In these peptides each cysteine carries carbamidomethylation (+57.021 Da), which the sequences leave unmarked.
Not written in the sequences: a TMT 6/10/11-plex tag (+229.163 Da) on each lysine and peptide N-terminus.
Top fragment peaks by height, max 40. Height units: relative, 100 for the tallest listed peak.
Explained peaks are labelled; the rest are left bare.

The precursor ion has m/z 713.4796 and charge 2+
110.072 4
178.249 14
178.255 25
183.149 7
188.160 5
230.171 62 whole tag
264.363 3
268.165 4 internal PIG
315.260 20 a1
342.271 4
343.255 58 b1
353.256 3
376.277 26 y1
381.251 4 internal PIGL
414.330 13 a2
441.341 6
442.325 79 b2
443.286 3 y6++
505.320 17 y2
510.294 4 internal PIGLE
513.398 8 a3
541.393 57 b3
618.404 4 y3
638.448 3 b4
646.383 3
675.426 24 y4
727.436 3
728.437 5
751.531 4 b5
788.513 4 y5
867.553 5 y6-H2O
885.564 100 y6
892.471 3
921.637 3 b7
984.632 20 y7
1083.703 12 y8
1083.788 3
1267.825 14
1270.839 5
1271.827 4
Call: LVVPIGLEK
Match confidence: very high, 99%
Modified residues: only the fixed ones | Formula: C62[13C]8H122N12[15N]2O16 | Calculated mass: 1424.9372 Da | Neutral mass: 1424.945 Da | Order taken from the database: none

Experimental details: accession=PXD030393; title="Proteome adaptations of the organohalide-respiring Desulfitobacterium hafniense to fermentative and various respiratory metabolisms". The sample originates from Desulfitobacterium hafniense DCB-2. Experimental condition: strain: DCB-2; material: cells; extract: OFF-Gel peptide fraction; fraction: 04. The peptides result from digestion with trypsin. Instrument used: Orbitrap Fusion Lumos. Fragmentation used: HCD.